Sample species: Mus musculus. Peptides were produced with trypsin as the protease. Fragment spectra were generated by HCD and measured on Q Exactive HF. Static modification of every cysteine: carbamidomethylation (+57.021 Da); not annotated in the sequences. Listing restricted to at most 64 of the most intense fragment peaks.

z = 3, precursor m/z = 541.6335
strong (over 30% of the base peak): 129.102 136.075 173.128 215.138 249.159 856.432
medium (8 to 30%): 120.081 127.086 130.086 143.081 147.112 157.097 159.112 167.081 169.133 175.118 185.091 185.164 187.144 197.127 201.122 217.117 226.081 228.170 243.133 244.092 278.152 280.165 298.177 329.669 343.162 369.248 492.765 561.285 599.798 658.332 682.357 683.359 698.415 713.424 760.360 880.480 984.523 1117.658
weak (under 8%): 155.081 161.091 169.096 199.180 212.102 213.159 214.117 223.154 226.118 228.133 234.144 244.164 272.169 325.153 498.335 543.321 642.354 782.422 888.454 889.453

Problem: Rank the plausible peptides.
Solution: LEPSLVKPTPGMTPR (prob. 0.99)

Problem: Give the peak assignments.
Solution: y_1+ at 175.12; a_2+ at 215.14; b_2+ at 243.13; y_2+ at 272.17; int(PSL-H2O) at 280.17; int(PSL) at 298.18; y_6++ at 329.67; y_9++ at 492.77; y_5+ at 561.29; y_12++ at 642.35; y_6+ at 658.33; y_8+ at 856.43; y_9+ at 984.52

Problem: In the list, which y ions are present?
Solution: y1, y2, y5, y6, y8, y9 and y12.

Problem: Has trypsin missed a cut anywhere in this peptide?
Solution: Zero missed sites.

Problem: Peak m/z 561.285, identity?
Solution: m/z 561.285 corresponds to y_5+, i.e. the last 5 residues (GMTPR), charge 1+.